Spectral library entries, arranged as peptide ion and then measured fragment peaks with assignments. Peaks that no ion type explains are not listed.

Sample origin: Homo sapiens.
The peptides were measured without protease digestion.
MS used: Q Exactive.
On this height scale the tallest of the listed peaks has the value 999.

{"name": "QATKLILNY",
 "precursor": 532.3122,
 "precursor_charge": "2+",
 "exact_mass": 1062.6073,
 "peak_list": {"136.076": [999, "imm Y"], "182.081": [439, "y1"], "279.097": [307, "y2-17"], "283.140": [413, "b3-18"], "296.124": [299, "y2"], "524.324": [134, "b5-18"], "525.302": [411, "b5-17"], "637.401": [270, "b6-18"], "638.391": [827, "b6-17"], "655.404": [106, "b6"], "750.486": [180, "b7-18"], "751.471": [271, "b7-17"], "864.517": [195, "y7"], "865.520": [244, "b8-17"]}}
Match probability: 0.99